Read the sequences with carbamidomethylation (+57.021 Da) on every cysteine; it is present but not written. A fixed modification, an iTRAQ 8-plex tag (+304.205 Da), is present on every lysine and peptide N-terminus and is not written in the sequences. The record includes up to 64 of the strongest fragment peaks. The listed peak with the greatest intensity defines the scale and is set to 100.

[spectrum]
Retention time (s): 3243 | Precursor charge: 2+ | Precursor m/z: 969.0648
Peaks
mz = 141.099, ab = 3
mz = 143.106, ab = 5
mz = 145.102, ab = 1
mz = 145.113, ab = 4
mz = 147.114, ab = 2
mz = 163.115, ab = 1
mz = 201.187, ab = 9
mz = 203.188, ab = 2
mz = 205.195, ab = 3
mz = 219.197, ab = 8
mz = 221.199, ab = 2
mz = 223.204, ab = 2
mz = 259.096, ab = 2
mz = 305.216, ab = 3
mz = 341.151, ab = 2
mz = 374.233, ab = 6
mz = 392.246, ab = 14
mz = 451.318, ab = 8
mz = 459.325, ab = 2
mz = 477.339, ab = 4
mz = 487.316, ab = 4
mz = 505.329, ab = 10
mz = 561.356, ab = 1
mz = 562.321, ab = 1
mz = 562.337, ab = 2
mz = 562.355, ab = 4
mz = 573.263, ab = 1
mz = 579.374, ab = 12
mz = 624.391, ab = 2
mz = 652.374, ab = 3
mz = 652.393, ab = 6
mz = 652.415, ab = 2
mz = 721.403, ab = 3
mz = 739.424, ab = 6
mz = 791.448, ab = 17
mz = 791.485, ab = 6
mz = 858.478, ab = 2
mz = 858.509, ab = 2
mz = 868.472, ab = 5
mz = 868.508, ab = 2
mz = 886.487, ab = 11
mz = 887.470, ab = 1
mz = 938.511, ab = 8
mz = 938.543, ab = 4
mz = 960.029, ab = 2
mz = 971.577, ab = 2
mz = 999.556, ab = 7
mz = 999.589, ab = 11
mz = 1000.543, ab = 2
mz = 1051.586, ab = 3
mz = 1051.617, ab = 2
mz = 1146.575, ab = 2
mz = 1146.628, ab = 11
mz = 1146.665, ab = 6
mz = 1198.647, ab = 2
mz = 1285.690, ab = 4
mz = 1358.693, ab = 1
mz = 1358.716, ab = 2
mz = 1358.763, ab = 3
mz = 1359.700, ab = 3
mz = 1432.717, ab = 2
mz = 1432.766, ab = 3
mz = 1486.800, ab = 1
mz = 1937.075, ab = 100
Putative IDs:
  SIFSFIFPDQK (confidence 99%)
Modified residues: only the fixed ones; Formula: C79[13C]14H141N19[15N]2O23; Calculated monoisotopic mass: 1936.0920 Da; Cleavages seen: 9 of 10; Observed mass: 1936.115 Da
Fragment annotation: 392.25 b1, 451.32 y1, 477.34 a2, 487.32 b2-18, 505.33 b2, 562.36 y2-17, 579.37 y2, 624.39 a3, 652.39 b3, 721.40 b4-18, 739.42 b4, 791.45 y4, 868.47 b5-18, 886.49 b5, 938.51 y5, 960.03 p-18(2+), 971.58 a6, 999.59 b6, 1051.62 y6, 1146.67 b7, 1285.69 y8, 1358.72 b9, 1432.77 y9, 1486.80 b10

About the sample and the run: Species of origin: Arachis hypogaea. Conditions of this sample: run type: fraction series; material: shell; extract: high-pH reversed-phase peptide fraction; itraq channels: mixed treatment conditions. Peptides were generated by digestion with trypsin. Recorded on TripleTOF 5600.